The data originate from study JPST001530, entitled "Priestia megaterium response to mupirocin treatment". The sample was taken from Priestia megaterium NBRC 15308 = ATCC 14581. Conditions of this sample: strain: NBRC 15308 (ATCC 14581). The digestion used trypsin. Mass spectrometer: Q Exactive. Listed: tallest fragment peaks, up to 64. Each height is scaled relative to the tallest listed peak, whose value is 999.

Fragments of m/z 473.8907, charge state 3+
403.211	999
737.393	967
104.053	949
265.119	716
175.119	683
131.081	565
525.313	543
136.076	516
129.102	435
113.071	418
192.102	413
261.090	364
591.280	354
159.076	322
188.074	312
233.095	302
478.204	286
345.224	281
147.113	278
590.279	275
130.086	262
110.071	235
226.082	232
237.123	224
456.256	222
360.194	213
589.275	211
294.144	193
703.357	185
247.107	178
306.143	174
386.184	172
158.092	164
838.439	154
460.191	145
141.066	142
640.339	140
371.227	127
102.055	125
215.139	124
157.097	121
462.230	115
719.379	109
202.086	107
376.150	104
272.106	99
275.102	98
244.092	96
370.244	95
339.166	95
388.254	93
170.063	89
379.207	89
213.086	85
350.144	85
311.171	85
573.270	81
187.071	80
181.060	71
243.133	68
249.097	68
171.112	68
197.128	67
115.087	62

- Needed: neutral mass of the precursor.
  Evaluating 3 × (m/z − 1.00728) gives 1418.650 Da.

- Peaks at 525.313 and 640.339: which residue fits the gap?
  Observed difference: 115.026. Matching residue: aspartate (D). Residue mass: 115.027.

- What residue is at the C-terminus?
  K, that is, lysine.

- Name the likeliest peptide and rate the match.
  GTMEYTPDHQIK (prob. 99%)

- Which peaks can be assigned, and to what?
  {"737.393": "y(6)", "104.053": "imm(M)", "131.081": "a(2)", "525.313": "y(4)", "136.076": "imm(Y)", "129.102": "y(1)-H2O", "159.076": "b(2)", "478.204": "int(PDHQ)", "147.113": "y(1)", "130.086": "y(1)-NH3", "110.071": "imm(H)", "360.194": "y(6)-H2O^2", "838.439": "y(7)", "141.066": "b(2)-H2O", "640.339": "y(5)", "371.227": "y(3)-NH3", "102.055": "imm(E)", "719.379": "y(6)-H2O", "272.106": "b(3)-H2O", "370.244": "y(3)-H2O", "388.254": "y(3)", "379.207": "int(HQI)", "350.144": "int(PDH)"}

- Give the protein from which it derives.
  Cobalt-factor III methyltransferase (cbiH60, O87689), residues 357 to 368 (not unique: other genes encoding it, 2).